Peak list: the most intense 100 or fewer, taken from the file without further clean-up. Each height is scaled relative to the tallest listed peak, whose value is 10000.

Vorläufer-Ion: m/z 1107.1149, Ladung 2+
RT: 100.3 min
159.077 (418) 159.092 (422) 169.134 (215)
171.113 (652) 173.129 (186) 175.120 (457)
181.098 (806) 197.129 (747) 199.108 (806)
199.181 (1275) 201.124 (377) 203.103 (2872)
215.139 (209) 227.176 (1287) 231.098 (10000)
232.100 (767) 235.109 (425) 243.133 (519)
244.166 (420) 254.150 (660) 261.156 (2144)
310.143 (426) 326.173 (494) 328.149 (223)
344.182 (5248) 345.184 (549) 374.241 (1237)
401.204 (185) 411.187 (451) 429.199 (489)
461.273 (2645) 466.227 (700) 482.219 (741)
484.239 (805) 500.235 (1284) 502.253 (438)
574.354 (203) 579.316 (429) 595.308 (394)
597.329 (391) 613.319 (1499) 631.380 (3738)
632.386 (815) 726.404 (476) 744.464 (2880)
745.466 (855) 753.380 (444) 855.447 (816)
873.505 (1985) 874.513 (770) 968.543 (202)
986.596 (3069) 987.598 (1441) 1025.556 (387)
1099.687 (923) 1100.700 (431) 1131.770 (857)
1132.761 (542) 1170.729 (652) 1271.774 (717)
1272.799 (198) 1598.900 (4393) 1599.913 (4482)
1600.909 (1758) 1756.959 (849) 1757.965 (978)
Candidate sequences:
  TELLGTPTETAILELGLSLGGK [50%]
  TEILGTPTETAILELGLSLGGK [50%]
These differ only by I and L, which have the same mass.
Observed mass: 2212.215 Da
Marked peaks (first sequence): 159.077: int(GT); 171.113: int(LG); 173.129: int(LS-28); 181.098: int(TP-18); 199.108: int(TP); 199.181: int(LL-28); 201.124: int(LS); 203.103: a2; 215.139: int(EL-28); 227.176: int(LL); 231.098: b2; 232.100: b2 M+1; 243.133: int(EL); 261.156: y3; 310.143: int(PTE-18); 326.173: b3-18; 328.149: int(PTE); 344.182: b3; 345.184: b3 M+1; 374.241: y4; 429.199: int(TPTE); 461.273: y5; 500.235: int(PTETA); 574.354: y6; 597.329: b6-18; 613.319: int(PTETAI); 631.380: y7; 632.386: y7 M+1; 744.464: y8; 745.466: y8 M+1; 873.505: y9; 874.513: y9 M+1; 986.596: y10; 987.598: y10 M+1; 1099.687: y11; 1271.774: y13; 1598.900: y16; 1599.913: y16 M+1; 1600.909: y16 M+2; 1756.959: y18; 1757.965: y18 M+1

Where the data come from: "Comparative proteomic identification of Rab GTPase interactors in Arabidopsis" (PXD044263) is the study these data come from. Sampled organism(s): Arabidopsis thaliana. Recorded for this sample: strain: Col-0; material: roots; treatment: naphthyl acetic acid; dose: 5 µM; time: 3 days after treatment (17 days growth); medium: 0.3x Murashige and Skoog, 1% sucrose, liquid; extract: anti-GFP co-immunoprecipitation of crosslinked microsomes. The protease used was trypsin. Acquired on Q Exactive.